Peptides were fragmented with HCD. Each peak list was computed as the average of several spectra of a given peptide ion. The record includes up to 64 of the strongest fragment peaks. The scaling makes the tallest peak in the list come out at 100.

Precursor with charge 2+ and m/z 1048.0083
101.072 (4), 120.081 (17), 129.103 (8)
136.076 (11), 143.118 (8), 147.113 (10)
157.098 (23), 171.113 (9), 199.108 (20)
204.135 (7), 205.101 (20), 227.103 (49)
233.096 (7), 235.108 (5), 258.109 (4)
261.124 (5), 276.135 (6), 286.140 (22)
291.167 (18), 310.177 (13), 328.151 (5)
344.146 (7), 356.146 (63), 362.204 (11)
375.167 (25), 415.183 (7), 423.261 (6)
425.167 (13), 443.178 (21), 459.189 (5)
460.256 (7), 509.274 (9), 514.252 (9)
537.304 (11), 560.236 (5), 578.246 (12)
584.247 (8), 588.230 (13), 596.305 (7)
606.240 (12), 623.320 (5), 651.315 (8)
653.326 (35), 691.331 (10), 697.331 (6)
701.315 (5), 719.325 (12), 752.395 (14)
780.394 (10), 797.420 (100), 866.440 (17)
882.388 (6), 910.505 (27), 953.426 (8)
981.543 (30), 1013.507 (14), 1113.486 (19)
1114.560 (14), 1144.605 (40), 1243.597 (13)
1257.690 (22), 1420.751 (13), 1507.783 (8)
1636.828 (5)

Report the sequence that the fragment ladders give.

The precursor ion (m/z 1048.0083, charge 2+) has a neutral mass of 2094.002 Da.

The y ladder begins at 19.018 (water plus a proton) and is read from the C-terminus:
y1 147.113: +128.095 = K
y2 310.177: +163.064 = Y
y3 423.261: +113.084 = L/I
y4 537.304: +114.043 = N
y6 797.420: +260.116 = tentatively L/I + M(+15.99), or P + Y, order unknown
y7 910.505: +113.085 = L/I
y8 981.543: +71.038 = A
y9 1144.605: +163.062 = Y
y10 1257.690: +113.085 = L/I
y11 1420.751: +163.061 = Y
y12 1507.783: +87.032 = S
y13 1636.828: +129.045 = E
The last y ion falls 458.18 short of MH+, which corresponds to a stretch that the mass alone does not identify

From the N-terminus, the b series, with one proton (1.007) as its origin:
b2 233.096: +232.089 = tentatively M + T, order unknown
b4 459.189: +226.093 = tentatively E + P, order unknown
b5 588.230: +129.041 = E

That gives (232.089 Da)(226.093 Da)ESYLYAL(260.116 Da)NLYK; these steps do not settle the rest. I and L are not distinguished.

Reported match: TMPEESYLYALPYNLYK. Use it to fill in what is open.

- TM: calculated 232.088, observed 232.089
- PE: calculated 226.095, observed 226.093
- PY: calculated 260.116, observed 260.116
Whole peptide: calculated 2094.002 Da, measured 2094.002.

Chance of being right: 99%
Fragment ions: 129.103 y_1-H2O; 136.076 imm Y; 147.113 y_1; 205.101 a_2; 233.096 b_2; 310.177 y_2; 356.146 PEE internal; 375.167 PYN internal; 423.261 y_3; 443.178 PEES internal; 459.189 b_4; 537.304 y_4; 560.236 a_5; 588.230 b_5; 606.240 PEESY internal; 651.315 PYNLY internal; 719.325 PEESYL internal; 780.394 y_6-NH3; 797.420 y_6; 910.505 y_7; 981.543 y_8; 1144.605 y_9; 1257.690 y_10; 1420.751 y_11; 1507.783 y_12; 1636.828 y_13